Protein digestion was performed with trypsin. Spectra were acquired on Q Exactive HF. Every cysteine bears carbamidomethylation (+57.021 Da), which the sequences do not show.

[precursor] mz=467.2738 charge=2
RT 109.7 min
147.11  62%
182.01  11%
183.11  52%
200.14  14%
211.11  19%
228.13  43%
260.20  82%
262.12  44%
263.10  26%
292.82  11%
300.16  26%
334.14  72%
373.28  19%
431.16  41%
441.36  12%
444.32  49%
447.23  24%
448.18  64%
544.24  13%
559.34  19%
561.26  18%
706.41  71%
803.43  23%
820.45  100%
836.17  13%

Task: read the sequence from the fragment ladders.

The precursor m/z of 467.2738 at charge 2+ translates to a neutral mass of 932.533 Da.

y ladder, starting at 19.018 for water plus a proton, read from the C-terminus:
y1 147.11: +128.09 = K
y2 260.20: +113.09 = L/I
y3 373.28: +113.08 = L/I
y4 444.32: +71.04 = A
y5 559.34: +115.02 = D
y6 706.41: +147.07 = F
y7 820.45: +114.04 = N
MH+ minus the last y ion: 113.09 = L/I

b ions in order from the N-terminus, measured from a proton (1.007):
b2 228.13: +227.12 = a gap consistent with A + R, or L/I + N, or Q + V
b 561.26: +333.13 = a gap consistent with F + W, or M(+15.99) + W
Last b ion to MH+ minus water: 354.27 = residues not identified by this step

The peptide that matches is INFDALLK, with a calculated mass of 932.533 Da. These steps cannot tell L from I.

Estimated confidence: firm
Peak labels: y1 = 147.11 | y2 = 260.20 | y3 = 373.28 | y4 = 444.32 | y5 = 559.34 | y6 = 706.41 | y7 = 820.45 | b2 = 228.13 | b5 = 561.26 | y7-NH3 = 803.43 | b2-NH3 = 211.11 | b5-NH3 = 544.24 | a2 = 200.14 | internal NF = 262.12 | internal FD = 263.10 | internal DAL = 300.16 | internal FDA = 334.14 | internal FDAL = 447.23 | internal NFDA = 448.18